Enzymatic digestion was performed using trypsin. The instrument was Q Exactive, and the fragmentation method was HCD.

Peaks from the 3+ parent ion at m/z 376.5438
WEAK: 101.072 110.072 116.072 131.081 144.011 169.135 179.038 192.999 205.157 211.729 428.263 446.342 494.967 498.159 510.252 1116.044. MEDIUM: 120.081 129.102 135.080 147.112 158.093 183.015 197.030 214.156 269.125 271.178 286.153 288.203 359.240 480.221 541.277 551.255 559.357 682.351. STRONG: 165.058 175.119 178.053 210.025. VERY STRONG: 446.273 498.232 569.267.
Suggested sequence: ERPDAISALR
Confidence: firm, 99%
Modified residues: none | Precursor error: +0.1 ppm | Explained intensity: 65% | Bond coverage: 7 of 9 | Precursor neutral mass: 1126.610 Da | Residues the ladder does not order: E1-R2, P3-D4
Assigned peaks: 175.119 y1, 288.203 y2, 359.240 y3, 446.273 y4, 559.357 y5, 286.153 b2, 498.232 b4, 569.267 b5, 682.351 b6, 158.093 y1-NH3, 271.178 y2-NH3, 428.263 y4-H2O, 269.125 b2-NH3, 480.221 b4-H2O, 551.255 b5-H2O, 541.277 a5